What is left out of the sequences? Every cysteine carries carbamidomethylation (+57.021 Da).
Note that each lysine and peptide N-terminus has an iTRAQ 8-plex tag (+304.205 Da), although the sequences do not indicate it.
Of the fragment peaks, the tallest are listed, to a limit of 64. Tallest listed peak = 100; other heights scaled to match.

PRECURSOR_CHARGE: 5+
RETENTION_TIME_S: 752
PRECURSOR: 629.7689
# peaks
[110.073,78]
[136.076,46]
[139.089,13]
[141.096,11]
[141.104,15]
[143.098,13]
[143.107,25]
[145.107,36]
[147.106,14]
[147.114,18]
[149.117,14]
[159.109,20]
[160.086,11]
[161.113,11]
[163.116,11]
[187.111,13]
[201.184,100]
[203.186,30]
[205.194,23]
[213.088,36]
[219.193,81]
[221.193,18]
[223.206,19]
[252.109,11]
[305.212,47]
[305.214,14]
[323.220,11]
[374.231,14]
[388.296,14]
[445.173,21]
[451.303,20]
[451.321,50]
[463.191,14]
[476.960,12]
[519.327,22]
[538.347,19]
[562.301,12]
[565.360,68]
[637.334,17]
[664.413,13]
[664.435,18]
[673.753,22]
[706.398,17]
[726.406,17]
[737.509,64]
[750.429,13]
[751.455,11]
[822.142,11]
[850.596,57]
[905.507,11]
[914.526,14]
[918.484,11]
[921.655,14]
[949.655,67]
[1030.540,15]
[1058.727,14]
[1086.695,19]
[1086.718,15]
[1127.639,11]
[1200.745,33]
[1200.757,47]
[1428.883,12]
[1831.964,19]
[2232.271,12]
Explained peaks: 110.073 [H immonium], 136.076 [Y immonium], 305.212 [cleaved tag], 451.321 [y1], 476.960 [b7 3+], 565.360 [y2], 664.435 [y3], 673.753 [b10 3+], 706.398 [internal DASK], 737.509 [b1], 751.455 [y4], 850.596 [b2], 914.526 [y5], 921.655 [a3], 949.655 [b3], 1058.727 [a4], 1086.718 [b4], 1200.757 [b5], 1428.883 [b7]
Leading candidate: KLVHNIDASKPDYSVNK
ID confidence: 99%
Chemical formula: C113[13C]28H234N36[15N]4O39 | Calculated mass: 3143.8378 Da | Mass error: -9.4 ppm | Bonds covered: 12 of 16 | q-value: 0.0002 | Taxon: Arachis hypogaea | Observed mass: 3143.808 Da | Residues whose order the peaks leave open: I6-D7, A8-K10, P11-D12

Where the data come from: The sample was prepared from Arachis hypogaea. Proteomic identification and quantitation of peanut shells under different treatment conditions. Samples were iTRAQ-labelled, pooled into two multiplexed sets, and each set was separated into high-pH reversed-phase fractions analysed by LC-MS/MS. Recorded for this sample: run type: fraction series; material: shell; extract: high-pH reversed-phase peptide fraction; itraq channels: mixed treatment conditions. The protease here was trypsin. Which instrument? TripleTOF 5600.